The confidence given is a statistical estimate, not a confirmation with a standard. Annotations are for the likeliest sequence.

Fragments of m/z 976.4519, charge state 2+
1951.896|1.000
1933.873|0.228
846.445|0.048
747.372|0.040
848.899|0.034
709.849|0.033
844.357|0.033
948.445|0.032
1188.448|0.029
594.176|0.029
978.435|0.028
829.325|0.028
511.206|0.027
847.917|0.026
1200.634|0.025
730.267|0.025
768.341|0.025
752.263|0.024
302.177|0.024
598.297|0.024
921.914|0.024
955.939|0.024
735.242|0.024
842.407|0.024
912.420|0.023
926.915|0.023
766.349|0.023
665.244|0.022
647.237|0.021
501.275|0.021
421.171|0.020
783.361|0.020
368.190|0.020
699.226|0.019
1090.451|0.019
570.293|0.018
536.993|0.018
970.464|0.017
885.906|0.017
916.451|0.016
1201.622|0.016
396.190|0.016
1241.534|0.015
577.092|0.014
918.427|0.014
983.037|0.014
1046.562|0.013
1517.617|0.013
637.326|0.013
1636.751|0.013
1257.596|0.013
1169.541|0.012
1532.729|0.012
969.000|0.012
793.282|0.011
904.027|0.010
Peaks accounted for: 421.171 -> b3+, 647.237 -> b5-H2O+, 665.244 -> b5+, 735.242 -> b6-NH3+, 747.372 -> y5+, 752.263 -> b6+, 846.445 -> y6+, 847.917 -> y14++, 912.420 -> y15++, 1046.562 -> y8+, 1200.634 -> y10+, 1951.896 -> parent+
Leading candidate: QEYDESGPSIVHRKC(+57.02)F
Conf.: high
Monoisotopic mass: 1950.8894 Da
Explained intensity: 54%
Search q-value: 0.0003
Observed mass: 1950.889 Da
Order not fixed by the main ion series: D4-E5, G7-P8, S9-I10, H12-F16

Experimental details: Sample source (organism): Mus musculus. Conditions of this sample: material: sperm from caudal epididymis; time: 8 weeks old; multiplexed genotypes: Tmem232 knockout and wild type. Protease: trypsin. Measured on timsTOF Pro. Fragment m/z values are singly charged equivalents where a charge could be assigned, and as recorded otherwise.